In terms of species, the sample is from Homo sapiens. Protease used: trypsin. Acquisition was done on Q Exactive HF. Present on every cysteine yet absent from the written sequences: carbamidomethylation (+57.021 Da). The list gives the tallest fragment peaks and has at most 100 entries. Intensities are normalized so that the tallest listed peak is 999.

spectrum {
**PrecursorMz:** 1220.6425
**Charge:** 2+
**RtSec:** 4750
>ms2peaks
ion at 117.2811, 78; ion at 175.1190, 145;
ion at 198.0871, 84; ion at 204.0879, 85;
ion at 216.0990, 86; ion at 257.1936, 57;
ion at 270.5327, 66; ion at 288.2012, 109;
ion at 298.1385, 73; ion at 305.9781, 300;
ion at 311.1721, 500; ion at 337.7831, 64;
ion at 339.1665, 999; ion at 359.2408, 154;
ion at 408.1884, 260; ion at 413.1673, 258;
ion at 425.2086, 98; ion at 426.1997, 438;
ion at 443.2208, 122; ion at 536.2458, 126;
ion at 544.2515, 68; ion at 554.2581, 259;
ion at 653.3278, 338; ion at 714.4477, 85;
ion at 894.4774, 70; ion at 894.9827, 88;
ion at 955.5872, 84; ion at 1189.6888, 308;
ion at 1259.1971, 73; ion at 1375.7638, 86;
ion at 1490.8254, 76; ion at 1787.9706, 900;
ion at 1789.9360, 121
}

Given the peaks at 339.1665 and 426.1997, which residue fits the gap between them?
Spacing 87.0332 -> serine (S), residue mass 87.0320.

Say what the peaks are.
339.1665,b3+
1787.9706,y16+
311.1721,a3+
426.1997,b4+
653.3278,b6+
1189.6888,y10+
408.1884,b4-H2O+
554.2581,b5+
413.1673,internal PEAD
359.2408,y3+
175.1190,y1+
536.2458,b5-H2O+
288.2012,y2+
894.9827,y16++ isotope
216.0990,internal SQ
714.4477,y6+
955.5872,y8+
198.0871,a2+
1490.8254,y13+
298.1385,internal PEA
894.4774,y16++

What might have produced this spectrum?
[Gln->pyro-Glu]-QNLSQVPEADSVSFLQELLALR
Match confidence: secure

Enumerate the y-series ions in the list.
y1, y2, y3, y6, y8, y10, y13 and y16.